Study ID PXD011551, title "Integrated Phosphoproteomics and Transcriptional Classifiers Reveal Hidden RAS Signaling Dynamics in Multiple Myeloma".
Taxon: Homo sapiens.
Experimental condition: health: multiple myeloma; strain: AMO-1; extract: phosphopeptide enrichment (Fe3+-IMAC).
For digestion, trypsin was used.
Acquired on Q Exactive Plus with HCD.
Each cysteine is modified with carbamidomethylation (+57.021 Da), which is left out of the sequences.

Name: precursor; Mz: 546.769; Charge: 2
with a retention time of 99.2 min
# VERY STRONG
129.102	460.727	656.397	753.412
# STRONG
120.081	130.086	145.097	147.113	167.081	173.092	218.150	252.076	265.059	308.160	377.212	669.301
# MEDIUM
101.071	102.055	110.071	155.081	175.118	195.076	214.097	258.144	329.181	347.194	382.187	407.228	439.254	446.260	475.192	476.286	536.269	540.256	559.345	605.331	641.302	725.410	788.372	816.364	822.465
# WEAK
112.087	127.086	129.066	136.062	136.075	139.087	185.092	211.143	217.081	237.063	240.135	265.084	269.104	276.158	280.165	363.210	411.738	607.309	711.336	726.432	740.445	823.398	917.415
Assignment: TAPS[Phospho]PLVEAK
Confidence: secure
PTMs: phosphorylation on S4
Elemental formula: C45H78N11O18P
Calculated mass: 1091.5264 Da
Matched intensity: 45%
Protein match: DENN domain-containing protein 1A (DENND1A, Q8TEH3)
Observed mass: 1091.523 Da
Order not fixed by the main ion series: T1-A2
Labelled peaks: 102.055 Imm-E; 129.102 y1-18; 130.086 y1-17; 145.097 a2; 147.113 y1; 155.081 b2-18; 173.092 b2; 218.150 y2; 329.181 y3-18; 347.194 y3; 363.210 y7-98^2; 411.738 y8-98^2; 439.254 int PLVE; 446.260 y4; 460.727 y8^2; 475.192 int PS[Phospho]PL; 559.345 y5; 656.397 y6; 822.465 y8-98; 823.398 y7